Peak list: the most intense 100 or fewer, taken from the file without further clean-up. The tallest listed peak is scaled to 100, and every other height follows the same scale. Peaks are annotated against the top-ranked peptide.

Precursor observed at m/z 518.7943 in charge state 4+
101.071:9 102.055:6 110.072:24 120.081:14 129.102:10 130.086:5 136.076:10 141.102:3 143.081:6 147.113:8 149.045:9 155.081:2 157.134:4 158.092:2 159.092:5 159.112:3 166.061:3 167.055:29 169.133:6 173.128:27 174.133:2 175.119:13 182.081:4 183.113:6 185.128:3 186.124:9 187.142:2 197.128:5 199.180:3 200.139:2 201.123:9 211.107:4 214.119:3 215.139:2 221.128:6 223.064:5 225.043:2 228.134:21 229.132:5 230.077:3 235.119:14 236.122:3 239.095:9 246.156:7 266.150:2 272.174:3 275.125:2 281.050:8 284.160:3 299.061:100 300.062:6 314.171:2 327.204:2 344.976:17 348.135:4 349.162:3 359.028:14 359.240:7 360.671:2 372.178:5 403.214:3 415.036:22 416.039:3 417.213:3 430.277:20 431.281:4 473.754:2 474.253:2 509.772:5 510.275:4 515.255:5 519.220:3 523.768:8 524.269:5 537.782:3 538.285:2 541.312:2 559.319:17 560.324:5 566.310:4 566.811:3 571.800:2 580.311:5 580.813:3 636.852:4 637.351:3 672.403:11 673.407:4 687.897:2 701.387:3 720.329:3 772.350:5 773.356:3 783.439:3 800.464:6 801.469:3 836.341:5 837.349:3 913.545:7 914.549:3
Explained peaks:
- y1 +R, 175.119
- y2 +A, 246.156
- y3 +I, 359.240
- y4 +A, 430.277
- y5 +E, 559.319
- y6 +L, 672.403
- y7 +Q, 800.464
- y8 +L, 913.545
- y12(2+), 687.897
- b2 +LN, 228.134
- b3 +V, 327.204
- b9(2+), 523.768
- b10(2+) +L, 580.311
- b11(2+) +L, 636.852
- y1-NH3, 158.092
- y2-NH3, 229.132
- y5-H2O, 541.312
- y7-NH3, 783.439
- b2-NH3, 211.107
- b9-NH3(2+), 515.255
- b10-NH3(2+), 571.800
- a2, 200.139
- LEA internal, 314.171
- HPN internal, 349.162
- PHH internal, 372.178
- PHHPNH internal, 720.329
- imm Q, 101.071
- imm E, 102.055
- imm H, 110.072
- y4 iso1, 431.281
- b9(2+) iso1, 524.269
- y5 iso1, 560.324
- b10(2+) iso1, 580.813
- b11(2+) iso1, 637.351
- y6 iso1, 673.407
- y7 iso1, 801.469
- y8 iso1, 914.549
Proposed peptide: LNVPHHPNHLLQLEAIAR
Probability correct: 0.99
PTMs: none
Molecular formula: C93H150N30O24
Calculated mass: 2071.1439 Da
Precursor error: +2.0 ppm
Matched intensity: 34%
Source protein: RE59232p (CG7477, Q9VEG8)
Residues: 149-166
Species: Drosophila melanogaster
Order not fixed by the main ion series: L1-N2, P4-H6, P7-H9

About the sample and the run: The sample originates from Drosophila melanogaster. Protease for the digest: trypsin. The mass spectrometer used was Q Exactive, with HCD as the fragmentation method.